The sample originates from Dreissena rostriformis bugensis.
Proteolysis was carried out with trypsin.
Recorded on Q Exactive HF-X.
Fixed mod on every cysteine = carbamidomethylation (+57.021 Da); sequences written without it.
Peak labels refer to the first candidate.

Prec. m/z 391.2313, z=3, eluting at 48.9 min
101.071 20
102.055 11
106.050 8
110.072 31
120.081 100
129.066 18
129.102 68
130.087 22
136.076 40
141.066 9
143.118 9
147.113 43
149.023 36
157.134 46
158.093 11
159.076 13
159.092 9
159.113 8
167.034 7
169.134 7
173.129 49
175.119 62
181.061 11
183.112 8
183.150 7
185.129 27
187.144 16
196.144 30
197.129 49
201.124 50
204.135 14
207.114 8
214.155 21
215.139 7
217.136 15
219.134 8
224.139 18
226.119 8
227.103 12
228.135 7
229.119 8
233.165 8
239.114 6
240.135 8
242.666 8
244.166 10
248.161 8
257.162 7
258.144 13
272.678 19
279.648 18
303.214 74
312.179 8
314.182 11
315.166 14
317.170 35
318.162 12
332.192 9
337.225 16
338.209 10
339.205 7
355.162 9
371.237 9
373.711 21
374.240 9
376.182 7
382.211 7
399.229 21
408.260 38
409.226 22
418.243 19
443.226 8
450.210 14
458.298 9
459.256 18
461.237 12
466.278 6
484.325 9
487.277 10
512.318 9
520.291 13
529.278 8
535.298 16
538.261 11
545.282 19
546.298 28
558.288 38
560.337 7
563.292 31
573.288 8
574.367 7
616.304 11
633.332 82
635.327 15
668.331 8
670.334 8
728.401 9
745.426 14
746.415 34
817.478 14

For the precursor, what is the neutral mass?
1170.672 Da. Working: subtract the proton mass 1.00728 from the m/z, then multiply by 3.

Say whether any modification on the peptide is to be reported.
No reportable modification.

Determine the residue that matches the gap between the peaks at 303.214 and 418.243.
A residue mass of 115.027, that of aspartate (D), matches the observed gap of 115.029.

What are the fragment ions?
175.119 (y_1); 303.214 (y_2); 418.243 (y_3); 546.298 (y_4); 633.332 (y_5); 317.170 (y_5++); 746.415 (y_6); 373.711 (y_6++); 409.226 (y_7++); 158.093 (y_1-NH3); 529.278 (y_4-NH3); 616.304 (y_5-NH3); 728.401 (y_6-H2O); 224.139 (b_2-H2O); 337.225 (b_3-H2O); 338.209 (b_3-NH3); 408.260 (b_4-H2O); 101.071 (a_1); 214.155 (a_2)

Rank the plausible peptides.
QILALSQDKR, probability 0.99

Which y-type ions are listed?
y1, y2, y3, y4, y5, y6 and y7.

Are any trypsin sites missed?
Missed sites: 1, after K9.